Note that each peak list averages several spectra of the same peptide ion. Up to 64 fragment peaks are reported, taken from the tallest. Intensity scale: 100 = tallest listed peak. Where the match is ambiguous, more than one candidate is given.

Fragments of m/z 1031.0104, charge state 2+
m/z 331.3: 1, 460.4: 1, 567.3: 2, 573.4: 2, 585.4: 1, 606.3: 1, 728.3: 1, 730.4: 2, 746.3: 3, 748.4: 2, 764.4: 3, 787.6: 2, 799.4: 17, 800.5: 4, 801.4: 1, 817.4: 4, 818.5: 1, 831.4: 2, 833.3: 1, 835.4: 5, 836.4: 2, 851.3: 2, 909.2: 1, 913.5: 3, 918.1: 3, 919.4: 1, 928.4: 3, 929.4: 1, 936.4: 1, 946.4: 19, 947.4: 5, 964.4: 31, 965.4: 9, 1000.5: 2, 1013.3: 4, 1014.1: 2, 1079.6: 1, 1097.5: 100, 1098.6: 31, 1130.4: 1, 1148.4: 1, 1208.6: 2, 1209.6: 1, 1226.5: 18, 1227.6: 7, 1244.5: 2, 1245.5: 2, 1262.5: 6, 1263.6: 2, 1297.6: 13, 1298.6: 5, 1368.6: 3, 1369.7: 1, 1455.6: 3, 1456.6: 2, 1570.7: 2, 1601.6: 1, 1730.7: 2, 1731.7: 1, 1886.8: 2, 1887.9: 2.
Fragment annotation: y7 = 799.4 | y8 +N = 913.5 | y10 +PS = 1097.5 | y11 +E = 1226.5 | y12 +A = 1297.6 | y13 +A = 1368.6 | y14 +S = 1455.6 | y17²⁺ +YTD = 918.1 | b5 = 606.3 | b7 +SA = 764.4 | b8 +A = 835.4 | b9 +E = 964.4 | b12 +PSN = 1262.5 | b16 = 1730.7 | b18 +GV = 1886.8 | y11-H2O = 1208.6 | b7-H2O = 746.3 | b8-H2O = 817.4 | b9-H2O = 946.4 | b12-H2O = 1244.5 | y7 13C = 800.5 | b8-H2O 13C = 818.5 | b9 13C = 965.4 | y10 13C = 1098.6 | y11 13C = 1227.6 | b12 13C = 1263.6 | y12 13C = 1298.6 | y13 13C = 1369.7 | y14 13C = 1456.6 | b16 13C = 1731.7 | b18 13C = 1887.9
First choice: LLYTDSAAEPSNPELEGVR, probability 99%
Chemical formula: C89H141N23O33
Theoretical neutral mass: 2060.0062 Da
Bond coverage: 10 of 18
From protein: Hydroxymethylglutaryl-CoA synthase (hcs1, P54874)
Position in protein: 264-282
Species: Schizosaccharomyces pombe
Order not shown by the fragments: Y3-D5, P10-S11, P13-E16, G17-V18

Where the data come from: This sample is of Schizosaccharomyces pombe origin. Fragmentation was done with CID. Fragment tolerance: 0.5 m/z.